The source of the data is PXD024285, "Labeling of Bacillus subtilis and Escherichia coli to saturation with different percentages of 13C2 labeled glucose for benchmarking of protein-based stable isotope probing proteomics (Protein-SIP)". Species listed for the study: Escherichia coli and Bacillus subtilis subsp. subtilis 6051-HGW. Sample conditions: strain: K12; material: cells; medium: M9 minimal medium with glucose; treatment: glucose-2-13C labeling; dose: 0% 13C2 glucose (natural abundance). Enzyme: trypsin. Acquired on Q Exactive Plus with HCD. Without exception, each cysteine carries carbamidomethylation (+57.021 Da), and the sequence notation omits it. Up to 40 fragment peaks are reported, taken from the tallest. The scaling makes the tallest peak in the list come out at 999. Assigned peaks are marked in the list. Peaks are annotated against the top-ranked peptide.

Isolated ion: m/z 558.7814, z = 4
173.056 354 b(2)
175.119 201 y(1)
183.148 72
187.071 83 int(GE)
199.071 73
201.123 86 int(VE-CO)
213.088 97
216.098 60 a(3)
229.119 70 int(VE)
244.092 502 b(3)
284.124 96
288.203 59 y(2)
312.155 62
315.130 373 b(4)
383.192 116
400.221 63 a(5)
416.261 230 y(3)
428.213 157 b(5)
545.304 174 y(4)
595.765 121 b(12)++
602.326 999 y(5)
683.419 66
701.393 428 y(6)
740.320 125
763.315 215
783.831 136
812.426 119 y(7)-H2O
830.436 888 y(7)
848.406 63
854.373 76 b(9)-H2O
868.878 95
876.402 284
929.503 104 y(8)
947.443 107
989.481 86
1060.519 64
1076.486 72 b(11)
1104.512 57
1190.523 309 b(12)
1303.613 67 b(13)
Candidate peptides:
#1 DGAALGYSHGFNIVEVGEQIR - 0.99
PTMs: none | Calculated mass: 2231.0971 Da | Bonds covered: 14 of 20 | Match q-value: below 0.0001 | From protein: Ketol-acid reductoisomerase (NADP(+)) (ilvC, P58256) | Observed mass: 2231.096 Da | Order not shown by the fragments: D1-G2, G6-F11